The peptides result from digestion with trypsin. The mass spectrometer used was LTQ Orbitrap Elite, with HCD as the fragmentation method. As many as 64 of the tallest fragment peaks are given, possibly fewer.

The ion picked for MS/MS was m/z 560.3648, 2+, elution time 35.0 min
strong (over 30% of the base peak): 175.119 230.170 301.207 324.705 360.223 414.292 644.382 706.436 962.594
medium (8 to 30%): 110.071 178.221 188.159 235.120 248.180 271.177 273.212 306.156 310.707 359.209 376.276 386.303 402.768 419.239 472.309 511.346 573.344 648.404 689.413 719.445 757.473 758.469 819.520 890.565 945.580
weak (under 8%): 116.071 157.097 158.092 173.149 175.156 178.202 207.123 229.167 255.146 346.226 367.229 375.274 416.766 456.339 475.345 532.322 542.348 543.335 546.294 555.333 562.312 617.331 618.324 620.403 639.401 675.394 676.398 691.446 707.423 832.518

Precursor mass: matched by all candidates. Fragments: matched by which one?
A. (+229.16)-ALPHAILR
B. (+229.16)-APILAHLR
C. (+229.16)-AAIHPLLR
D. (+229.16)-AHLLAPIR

Choice A, (+229.16)-ALPHAILR. Matching b and y ions: 12 for A, 6 for B, 7 for C and 5 for D.

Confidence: firm, 99%
Explained peaks: 324.705 (b4(2+)), 230.170 (tag ion), 414.292 (b2), 301.207 (b1), 360.223 (b5(2+)), 175.119 (y1), 706.436 (y6), 110.071 (immonium H), 235.120 (int PH), 273.212 (a1), 511.346 (b3), 648.404 (b4), 306.156 (int PHA), 819.520 (y7), 419.239 (int LPHA), 719.445 (b5), 689.413 (y6-17), 271.177 (y2-17), 532.322 (int PHAIL), 832.518 (b6), 158.092 (y1-17), 416.766 (b6(2+)), 691.446 (a5), 207.123 (int PH-28)